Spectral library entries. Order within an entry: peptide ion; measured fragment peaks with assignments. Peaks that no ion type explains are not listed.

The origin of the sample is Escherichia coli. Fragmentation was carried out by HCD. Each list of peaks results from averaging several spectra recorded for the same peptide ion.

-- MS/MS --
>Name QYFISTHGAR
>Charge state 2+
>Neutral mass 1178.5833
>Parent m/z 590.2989
* 101.071=10 (a1)
* 110.072=14 (imm(H))
* 120.081=68 (imm(F))
* 136.076=19 (imm(Y))
* 175.119=23 (y1)
* 239.114=19 (int. TH)
* 264.135=32 (a2)
* 274.119=30 (b2-H2O)
* 292.129=18 (b2)
* 303.178=13 (y3)
* 314.661=11 (y6++)
* 371.200=7 (y7++)
* 421.186=15 (b3-H2O)
* 422.168=16 (b3-NH3)
* 439.196=17 (b3)
* 440.239=15 (y4)
* 444.737=7 (y8++)
* 535.260=11 (b4-NH3)
* 541.285=20 (y5)
* 581.294=38 (parent-H2O++)
* 611.289=7 (y6-NH3)
* 628.316=100 (y6)
* 741.400=54 (y7)
* 888.469=73 (y8)
* 1051.528=8 (y9)
Est. probability: 99%

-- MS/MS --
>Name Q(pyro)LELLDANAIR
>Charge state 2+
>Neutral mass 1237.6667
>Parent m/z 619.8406
* 86.097=100 (imm(L/I))
* 87.056=2 (imm(N))
* 102.055=28 (imm(E))
* 157.134=4 (int. AI-CO)
* 158.092=4 (y1-NH3)
* 175.119=27 (y1)
* 185.129=3 (int. AI)
* 197.129=29 (a2)
* 199.181=9 (int. LL-CO)
* 201.123=4 (int. LD-CO)
* 225.124=27 (b2)
* 227.176=4 (int. LL)
* 229.118=4 (int. LD)
* 257.124=3 (int. ANA)
* 271.177=4 (y2-NH3)
* 288.203=11 (y2)
* 301.115=4 (int. DAN)
* 326.172=9 (a3)
* 354.167=47 (b3)
* 359.241=6 (y3)
* 372.151=6 (int. DANA)
* 439.257=8 (a4)
* 456.258=2 (y4-NH3)
* 467.252=11 (b4)
* 468.261=3 (b4 isotope)
* 473.284=9 (y4)
* 544.322=38 (y5)
* 642.320=4 (y6-NH3)
* 659.348=76 (y6)
* 755.409=2 (y7-NH3)
* 772.432=42 (y7)
* 885.517=8 (y8)
Est. probability: 99%

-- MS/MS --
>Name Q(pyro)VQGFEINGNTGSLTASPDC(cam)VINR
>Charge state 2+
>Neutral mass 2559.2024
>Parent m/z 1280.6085
* 120.081=4 (imm(F))
* 175.119=17 (y1)
* 205.098=5 (int. GF)
* 277.119=9 (int. FE)
* 289.162=38 (y2)
* 334.139=12 (int. GFE)
* 339.167=27 (b3)
* 396.188=81 (b4)
* 402.247=23 (y3)
* 462.197=11 (int. QGFE)
* 501.315=7 (y4)
* 515.263=32 (a5)
* 543.256=66 (b5)
* 661.344=26 (y5)
* 776.373=5 (y6)
* 785.386=15 (b7)
* 873.425=100 (y7)
* 956.443=12 (b9)
* 960.456=97 (y8)
* 1031.491=36 (y9)
* 1132.542=44 (y10)
* 1154.516=8 (b11-NH3)
* 1171.529=11 (b11)
* 1245.626=13 (y11)
* 1246.629=15 (y11 isotope)
* 1247.617=7 (y11 2nd isotope)
* 1272.109=13 (parent-NH3++)
* 1332.650=7 (y12)
* 1333.659=7 (y12 isotope)
* 1389.673=18 (y13)
* 1390.682=24 (y13 isotope)
* 1490.721=8 (y14)
* 1661.784=6 (y16)
* 1662.789=11 (y16 isotope)
* 1663.767=7 (y16 2nd isotope)
* 1664.795=5 (y16 3rd isotope)
* 1775.830=6 (y17)
Est. probability: 99%